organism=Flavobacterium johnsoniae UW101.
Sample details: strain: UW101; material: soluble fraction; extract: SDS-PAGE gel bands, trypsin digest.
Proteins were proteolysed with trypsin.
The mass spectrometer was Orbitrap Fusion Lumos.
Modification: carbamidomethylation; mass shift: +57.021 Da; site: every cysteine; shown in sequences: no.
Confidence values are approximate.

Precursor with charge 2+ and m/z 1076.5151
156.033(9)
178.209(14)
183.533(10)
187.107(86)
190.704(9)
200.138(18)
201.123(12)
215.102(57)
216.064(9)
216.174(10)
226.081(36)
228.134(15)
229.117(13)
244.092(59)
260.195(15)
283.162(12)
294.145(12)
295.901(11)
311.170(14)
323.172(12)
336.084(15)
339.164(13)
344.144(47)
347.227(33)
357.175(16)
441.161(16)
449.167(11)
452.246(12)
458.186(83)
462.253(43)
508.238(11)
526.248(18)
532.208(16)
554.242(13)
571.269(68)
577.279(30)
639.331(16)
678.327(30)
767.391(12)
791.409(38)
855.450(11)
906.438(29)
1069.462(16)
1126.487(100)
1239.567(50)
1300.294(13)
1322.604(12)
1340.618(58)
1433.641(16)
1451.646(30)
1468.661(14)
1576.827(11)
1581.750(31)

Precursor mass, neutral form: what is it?
Taking the proton mass 1.00728 off the m/z and then multiplying by 2 gives 2151.016 Da.

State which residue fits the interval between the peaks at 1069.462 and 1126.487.
The two peaks differ by 57.025; this matches glycine (G), residue mass 57.021.

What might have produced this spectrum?
#1 DVENILQTLGM(+31.99)DLTDDSIK (prob. 0.90)

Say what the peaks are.
y2+ (260.195) | y3+ (347.227) | y4+ (462.253) | y5+ (577.279) | y6+ (678.327) | y7+ (791.409) | y8+ (906.438) | y9+ (1069.462) | y10+ (1126.487) | y11+ (1239.567) | y12+ (1340.618) | y14+ (1581.750) | b2+ (215.102) | b3+ (344.144) | b4+ (458.186) | b5+ (571.269) | y12-H2O+ (1322.604) | y13-NH3+ (1451.646) | b4-NH3+ (441.161) | b5-NH3+ (554.242) | a2+ (187.107) | int(NI-CO) (200.138) | int(SI) (201.123) | int(EN-H2O) (226.081) | int(NI) (228.134) | int(VE) (229.117) | int(EN) (244.092) | int(GM(+31.99)D) (336.084) | int(ENI-H2O) (339.164) | int(ENI) (357.175) | int(LGM(+31.99)D) (449.167)

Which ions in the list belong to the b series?
b2, b3, b4 and b5.

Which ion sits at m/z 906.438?
Ion: y8+. m/z: 906.438. Corresponds to the last 8 residues (DLTDDSIK), charge 1+.

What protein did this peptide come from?
GTP cyclohydrolase 1 (folE, A5FHM7), residues 43 to 61.

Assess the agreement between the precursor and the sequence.
Theory gives m/z 1076.5199; the error is then -4.5 ppm.